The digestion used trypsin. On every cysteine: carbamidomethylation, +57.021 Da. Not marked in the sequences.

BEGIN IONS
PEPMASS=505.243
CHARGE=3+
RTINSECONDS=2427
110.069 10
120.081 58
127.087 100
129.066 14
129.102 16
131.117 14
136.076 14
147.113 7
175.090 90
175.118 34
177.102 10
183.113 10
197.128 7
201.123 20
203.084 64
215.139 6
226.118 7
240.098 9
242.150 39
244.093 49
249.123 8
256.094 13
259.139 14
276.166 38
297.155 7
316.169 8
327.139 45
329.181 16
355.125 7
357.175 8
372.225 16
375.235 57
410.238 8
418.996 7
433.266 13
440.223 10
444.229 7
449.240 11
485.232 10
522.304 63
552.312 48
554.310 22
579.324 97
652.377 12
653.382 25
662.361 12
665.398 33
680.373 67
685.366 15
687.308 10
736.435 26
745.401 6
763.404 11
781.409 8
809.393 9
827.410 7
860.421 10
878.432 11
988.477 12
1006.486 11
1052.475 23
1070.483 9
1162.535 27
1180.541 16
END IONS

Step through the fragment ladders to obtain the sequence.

With a charge of 3+, the precursor at m/z 505.243 amounts to 1512.707 Da as a neutral molecule.

y ions in order from the C-terminus, measured from water plus a proton (19.018):
y1 175.118: +156.100 = R
y2 276.166: +101.048 = T
y3 375.235: +99.069 = V
y4 522.304: +147.069 = F
y5 579.324: +57.020 = G
y6 680.373: +101.049 = T
y7 827.410: +147.037 = M(+15.99)
y9 1070.483: +243.073 = a mass that would fit D + Q, or E + N
From: last y ion; to: whole peptide (MH+); difference: 443.23 = an unassigned stretch

With a proton (1.007) as the starting point, the b ladder from the N-terminus reads:
b2 203.084: +202.077 = a mass that would fit A + M, or D + S, or T + T
b3 316.169: +113.085 = L/I
b4 444.229: +128.060 = Q
b6 687.308: +243.079 = a mass that would fit D + Q, or E + N

Putting the steps together: [202.077]LQ[243.079]M(+15.99)TGFVTR. This is not a full sequence. L stands for leucine or isoleucine, which have the same mass.

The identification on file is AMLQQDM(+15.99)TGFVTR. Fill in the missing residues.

- AM: calculated 202.078, observed 202.077
- QD: calculated 243.086, observed 243.079
Whole peptide: calculated 1512.706 Da, measured 1512.707.

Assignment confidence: very high
Matched peaks: 175.118: y1, 276.166: y2, 375.235: y3, 522.304: y4, 579.324: y5, 680.373: y6, 827.410: y7, 1070.483: y9, 203.084: b2, 316.169: b3, 444.229: b4, 687.308: b6, 259.139: y2-NH3, 662.361: y6-H2O, 763.404: y7-CH4SO, 809.393: y7-H2O, 878.432: y8-CH4SO, 1052.475: y9-H2O, 1180.541: y10-H2O, 175.090: a2, 183.113: VT-H2O internal, 201.123: VT internal, 242.150: LQ internal, 244.093: QD internal, 485.232: LQQD internal, 120.081: imm F